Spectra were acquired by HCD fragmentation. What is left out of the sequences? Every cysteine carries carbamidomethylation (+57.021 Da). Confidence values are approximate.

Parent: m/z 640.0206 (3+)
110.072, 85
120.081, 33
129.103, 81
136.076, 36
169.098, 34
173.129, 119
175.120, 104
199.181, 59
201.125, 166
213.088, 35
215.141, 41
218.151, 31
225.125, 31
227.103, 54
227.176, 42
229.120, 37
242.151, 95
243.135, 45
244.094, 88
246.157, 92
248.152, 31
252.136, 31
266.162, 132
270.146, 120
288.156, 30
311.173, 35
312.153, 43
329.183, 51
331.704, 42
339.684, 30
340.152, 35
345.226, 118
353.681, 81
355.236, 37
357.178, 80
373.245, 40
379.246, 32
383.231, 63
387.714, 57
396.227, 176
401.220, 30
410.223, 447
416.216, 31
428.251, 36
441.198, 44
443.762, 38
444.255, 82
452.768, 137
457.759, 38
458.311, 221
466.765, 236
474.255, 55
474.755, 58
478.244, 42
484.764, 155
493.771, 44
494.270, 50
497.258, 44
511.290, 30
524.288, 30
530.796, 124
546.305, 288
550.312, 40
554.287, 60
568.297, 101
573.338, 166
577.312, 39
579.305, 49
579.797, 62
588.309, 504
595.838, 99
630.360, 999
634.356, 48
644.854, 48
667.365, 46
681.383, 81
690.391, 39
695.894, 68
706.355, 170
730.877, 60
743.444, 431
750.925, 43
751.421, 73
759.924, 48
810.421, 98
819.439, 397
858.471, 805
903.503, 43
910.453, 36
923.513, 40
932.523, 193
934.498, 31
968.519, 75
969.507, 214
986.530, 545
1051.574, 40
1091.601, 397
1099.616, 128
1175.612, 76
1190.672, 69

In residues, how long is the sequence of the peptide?
Peptide length = 17 residues.

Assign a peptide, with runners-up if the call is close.
HKPDVELLQDLGDIVAR
Estimated confidence: very strong, 99%
Other candidates: none

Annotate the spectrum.
175.12 y(1), 246.16 y(2), 345.23 y(3), 458.31 y(4), 573.34 y(5), 630.36 y(6), 743.44 y(7), 858.47 y(8), 986.53 y(9), 493.77 y(9)^2, 1099.62 y(10), 550.31 y(10)^2, 266.16 b(2), 478.24 b(4), 577.31 b(5), 706.36 b(6), 353.68 b(6)^2, 819.44 b(7), 410.22 b(7)^2, 932.52 b(8), 466.77 b(8)^2, 530.80 b(9)^2, 1175.61 b(10), 588.31 b(10)^2, 644.85 b(11)^2, 730.88 b(13)^2, 968.52 y(9)-H2O, 969.51 y(9)-NH3, 484.76 y(9)-H2O^2, 248.15 b(2)-H2O, 401.22 b(7)-H2O^2, 457.76 b(8)-H2O^2, 579.31 b(10)-H2O^2, 579.80 b(10)-NH3^2, 199.18 LL-CO internal, 201.13 VE-CO internal, 213.09 PD internal, 215.14 EL-CO internal, 225.13 EL-H2O internal, 227.18 LL internal, 229.12 VE internal, 242.15 LQ internal, 243.14 EL internal, 244.09 QD internal, 355.24 LLQ internal, 357.18 LQD internal, 441.20 PDVE internal, 554.29 PDVEL internal, 667.37 PDVELL internal, 110.07 imm(H), 494.27 y(9)^2 13C